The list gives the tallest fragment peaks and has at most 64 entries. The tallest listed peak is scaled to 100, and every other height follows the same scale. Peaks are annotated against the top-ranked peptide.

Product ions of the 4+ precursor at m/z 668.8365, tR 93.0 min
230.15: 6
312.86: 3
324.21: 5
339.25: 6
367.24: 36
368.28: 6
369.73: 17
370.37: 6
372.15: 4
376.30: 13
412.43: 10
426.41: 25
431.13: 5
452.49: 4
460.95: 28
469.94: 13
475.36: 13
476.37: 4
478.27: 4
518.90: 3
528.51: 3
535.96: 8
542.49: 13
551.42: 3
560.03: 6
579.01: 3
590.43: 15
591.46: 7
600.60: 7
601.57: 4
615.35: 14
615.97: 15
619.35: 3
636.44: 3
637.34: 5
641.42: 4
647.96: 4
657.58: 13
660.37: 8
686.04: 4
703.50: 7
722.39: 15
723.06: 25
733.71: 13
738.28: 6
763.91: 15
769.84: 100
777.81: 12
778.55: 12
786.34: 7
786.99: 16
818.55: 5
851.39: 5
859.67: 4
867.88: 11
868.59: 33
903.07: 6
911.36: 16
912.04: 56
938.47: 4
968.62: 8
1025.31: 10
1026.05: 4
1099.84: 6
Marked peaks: y17+++ at 769.84; b1 at 367.24; b5++ at 426.41; b4++ at 369.73; y13++ at 911.36; y3 at 590.43; y10++ at 722.39; b8++ at 615.35; y2 at 475.36; b14+++ or y9-NH3++ at 657.58; b6++ at 469.94; y1 at 376.30; b16+++ at 733.71; y12++ at 867.88; y15++ at 1025.31; y7++ at 535.96; y3 isotope at 591.46; y11++ at 786.34; y4 at 703.50; b1 isotope at 368.28; b4 at 738.28; a1 at 339.25; y5 at 818.55; b5 at 851.39; y2 isotope at 476.37; y6++ at 478.27; b6 at 938.47; b7++ at 551.42; b3++ at 312.86
Possible identities:
1) [+229.1629]-HPC[+57.0215]NLSYQLMEDHDIDVK[+229.1629] (prob. 99%)
Monoisotopic mass: 2671.3140 Da | Precursor error: +1.1 ppm | Matched intensity: 53% | Cleavages seen: 14 of 17 | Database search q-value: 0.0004 | Protein: Pseudouridylate synthase PUS7L (PUS7L, Q9H0K6) | Protein's organism: Homo sapiens | Measured neutral mass: 2671.317 Da

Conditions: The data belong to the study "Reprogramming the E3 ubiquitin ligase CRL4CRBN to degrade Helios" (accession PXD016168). The analysed material came from Homo sapiens. Sample details: run type: fraction series; strain: Jurkat; material: cells; health: T-cell acute lymphoblastic leukemia cell line; time: 4 hours; tmt channels: vehicle (DMSO) x3, ALV1 1 µM, ALV2 1 µM; fraction: 2. Enzyme: trypsin. Note that the data were acquired on Orbitrap Fusion Lumos with CID fragmentation. Fragment masses are of low resolution, good to about 0.5 m/z.